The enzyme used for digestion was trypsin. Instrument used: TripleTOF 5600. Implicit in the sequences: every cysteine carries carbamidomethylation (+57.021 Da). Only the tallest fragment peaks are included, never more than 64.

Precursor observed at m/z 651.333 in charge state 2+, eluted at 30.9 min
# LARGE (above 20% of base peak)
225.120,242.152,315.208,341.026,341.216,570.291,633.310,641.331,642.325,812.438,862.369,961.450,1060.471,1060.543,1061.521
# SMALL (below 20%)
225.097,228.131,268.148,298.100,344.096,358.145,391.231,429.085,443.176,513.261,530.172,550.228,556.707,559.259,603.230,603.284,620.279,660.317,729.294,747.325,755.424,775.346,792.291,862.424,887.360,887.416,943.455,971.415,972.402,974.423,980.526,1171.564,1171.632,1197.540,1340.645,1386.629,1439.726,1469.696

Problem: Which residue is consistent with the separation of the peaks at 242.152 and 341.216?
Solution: The two peaks differ by 99.064; this matches valine (V), residue mass 99.068.

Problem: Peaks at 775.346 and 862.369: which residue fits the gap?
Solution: That is a gap of 87.023, so it matches serine (S) (residue mass 87.032).

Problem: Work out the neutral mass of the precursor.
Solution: Computed: 1300.651 Da. Method: (m/z − 1.00728) × 2.

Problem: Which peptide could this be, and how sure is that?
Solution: {"IQVVSDTDEPAK": "99%"}

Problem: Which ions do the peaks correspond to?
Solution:
b2-NH3	225.120
b2	242.152
y3	315.208
b3	341.216
TDEP internal	443.176
prec-H2O(2+)	642.325
y6	660.317
y7	775.346
y8	862.369
y9-H2O	943.455
y9	961.450
y11-NH3	1171.564

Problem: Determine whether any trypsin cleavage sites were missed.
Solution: Count: 0.

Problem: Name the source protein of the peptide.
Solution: Collagen alpha-1(XII) chain (GSONMT00009192001, A0A060XAB2), residues 56 to 67; number of other genes with the same peptide: 10.